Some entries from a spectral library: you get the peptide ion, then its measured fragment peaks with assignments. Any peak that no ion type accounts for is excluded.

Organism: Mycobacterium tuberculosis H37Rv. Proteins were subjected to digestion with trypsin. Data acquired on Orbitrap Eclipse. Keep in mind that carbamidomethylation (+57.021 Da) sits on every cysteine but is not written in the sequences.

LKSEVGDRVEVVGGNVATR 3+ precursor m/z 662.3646
175.1191	3% (y1);
225.1598	1% (b2-NH3);
242.1868	6% (b2);
259.1412	1% (y2-NH3);
329.2193	1% (b3);
347.2047	1% (y3);
557.2997	1% (b10++);
606.8342	1% (b11++);
617.3361	2% (y6);
624.6714	8% (y18+++);
628.8587	8% (y12++);
674.3598	11% (y7);
686.3704	1% (y13++);
714.8842	12% (y14++);
764.4182	15% (y15++);
773.4265	6% (y8);
828.9401	12% (y16++);
863.4515	7% (y17-H2O++);
872.4556	100% (y17++);
936.5027	5% (y18++);
1001.5398	3% (y10);
1100.6052	3% (y11);
1113.5867	1% (b10)
Est. probability: 99%

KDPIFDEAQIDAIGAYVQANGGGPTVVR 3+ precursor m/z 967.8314
136.0756	22% (immonium Y);
175.1189	26% (y1);
274.1878	27% (y2);
391.1990	11% (int. YVQ);
454.2679	11% (b4);
519.2754	12% (y11-H2O++);
571.3591	14% (y5);
601.3407	25% (b5);
628.3776	14% (y6);
636.8133	19% (b11++);
672.3309	19% (b12++);
685.3996	20% (y7);
742.4233	41% (y8);
757.3815	18% (b14++);
792.9039	11% (b15++);
845.4109	10% (b7);
856.4655	70% (y9);
874.4410	8% (b16++);
916.4313	12% (b8);
927.5018	79% (y10);
1038.5349	25% (y11-NH3);
1044.5023	29% (b9);
1055.5591	100% (y11);
1137.5924	10% (y12-NH3);
1154.6312	47% (y12);
1157.5897	13% (b10);
1272.6140	9% (b11);
1317.6910	27% (y13);
1343.6508	28% (b12);
1445.7452	23% (y15);
1456.7217	8% (b13);
1457.7360	11% (b13 isotope)
Est. probability: 99%

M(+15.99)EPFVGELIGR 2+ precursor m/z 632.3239
120.0809	25% (immonium F);
175.1188	14% (y1);
213.0875	3% (b2-CH4SO);
217.1343	12% (int. PF-CO);
232.1402	7% (y2);
245.1289	18% (int. PF);
249.0908	28% (a2);
259.0747	11% (b2-H2O);
277.0854	15% (b2);
344.1974	7% (int. PFV);
345.2247	8% (y3);
458.3106	7% (y4);
494.2861	19% (y9++);
587.3569	4% (y5);
600.3298	6% (p-CH4SO++);
644.3740	45% (y6);
743.4422	37% (y7);
890.5110	18% (y8);
987.5641	100% (y9);
1116.6168	5% (y10)
Est. probability: 99%